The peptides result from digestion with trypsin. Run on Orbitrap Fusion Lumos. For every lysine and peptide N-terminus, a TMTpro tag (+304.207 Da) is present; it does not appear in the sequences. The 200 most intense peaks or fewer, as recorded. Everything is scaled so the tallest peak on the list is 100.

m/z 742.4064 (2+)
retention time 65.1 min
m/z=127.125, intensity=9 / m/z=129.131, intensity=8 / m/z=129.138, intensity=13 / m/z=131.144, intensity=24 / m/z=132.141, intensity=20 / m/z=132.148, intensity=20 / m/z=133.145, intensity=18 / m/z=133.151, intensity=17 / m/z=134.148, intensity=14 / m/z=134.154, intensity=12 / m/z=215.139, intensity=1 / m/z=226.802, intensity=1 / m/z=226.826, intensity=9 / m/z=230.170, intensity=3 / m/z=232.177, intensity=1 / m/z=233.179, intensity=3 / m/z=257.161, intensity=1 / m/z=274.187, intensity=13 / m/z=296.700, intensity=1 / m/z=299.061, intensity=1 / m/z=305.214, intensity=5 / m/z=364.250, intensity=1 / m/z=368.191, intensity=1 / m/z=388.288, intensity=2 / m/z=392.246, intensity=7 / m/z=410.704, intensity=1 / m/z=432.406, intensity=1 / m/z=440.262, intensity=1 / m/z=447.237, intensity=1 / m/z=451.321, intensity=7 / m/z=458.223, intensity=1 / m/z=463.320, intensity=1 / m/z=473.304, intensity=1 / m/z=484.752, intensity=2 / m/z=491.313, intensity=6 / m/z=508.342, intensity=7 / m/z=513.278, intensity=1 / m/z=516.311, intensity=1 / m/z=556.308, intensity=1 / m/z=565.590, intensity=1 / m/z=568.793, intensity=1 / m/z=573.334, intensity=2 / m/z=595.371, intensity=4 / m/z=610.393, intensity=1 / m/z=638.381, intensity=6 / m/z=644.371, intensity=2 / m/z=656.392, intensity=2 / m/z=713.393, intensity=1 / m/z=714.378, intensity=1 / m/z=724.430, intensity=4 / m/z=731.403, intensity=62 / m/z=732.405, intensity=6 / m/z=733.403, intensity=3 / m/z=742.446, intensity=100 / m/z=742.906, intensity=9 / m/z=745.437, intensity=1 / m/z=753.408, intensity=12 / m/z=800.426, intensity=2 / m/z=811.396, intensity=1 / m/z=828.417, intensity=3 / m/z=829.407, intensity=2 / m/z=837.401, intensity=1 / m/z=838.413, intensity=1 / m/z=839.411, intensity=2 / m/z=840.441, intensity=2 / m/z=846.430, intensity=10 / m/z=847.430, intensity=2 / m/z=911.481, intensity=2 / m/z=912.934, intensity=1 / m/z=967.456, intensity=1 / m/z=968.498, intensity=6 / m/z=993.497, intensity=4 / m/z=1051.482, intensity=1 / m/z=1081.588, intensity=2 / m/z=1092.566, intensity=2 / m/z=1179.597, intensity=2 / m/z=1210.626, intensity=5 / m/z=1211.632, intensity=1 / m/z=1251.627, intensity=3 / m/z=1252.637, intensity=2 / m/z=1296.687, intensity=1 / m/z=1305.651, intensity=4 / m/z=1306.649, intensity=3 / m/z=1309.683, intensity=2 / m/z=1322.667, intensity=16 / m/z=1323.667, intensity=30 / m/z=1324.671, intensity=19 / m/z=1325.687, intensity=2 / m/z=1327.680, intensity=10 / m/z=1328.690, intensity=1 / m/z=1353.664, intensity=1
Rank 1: SVFN[Deamidated]SAGLEVR (0.99)
PTMs: deamidation on N4; Chemical formula: C59[13C]7H107N15[15N]2O21; Mass error: -1.4 ppm; Bonds covered: 10 of 10; Neutral mass: 1482.798 Da; Residues whose order the peaks leave open: none
Interpreted peaks: 127.125: reporter, 129.131: reporter, 129.138: reporter, 131.144: reporter, 132.141: reporter, 132.148: reporter, 133.145: reporter, 133.151: reporter, 134.148: reporter, 134.154: reporter, 257.161: y2-NH3, 274.187: y2, 305.214: tag ion, 364.250: a1, 392.246: b1, 463.320: a2, 473.304: b2-H2O, 491.313: b2, 516.311: y4, 556.308: y5-NH3, 573.334: y5, 610.393: a3, 638.381: b3, 644.371: y6, 713.393: y7-H2O, 714.378: y7-NH3, 731.403: y7, 732.405: y7 isotope, 733.403: y7 2nd isotope, 753.408: b4, 828.417: y8-H2O, 829.407: y8-NH3, 840.441: b5, 846.430: y8, 847.430: y8 isotope, 911.481: b6, 968.498: b7, 993.497: y9, 1081.588: b8, 1092.566: y10, 1210.626: b9, 1211.632: b9 isotope, 1309.683: b10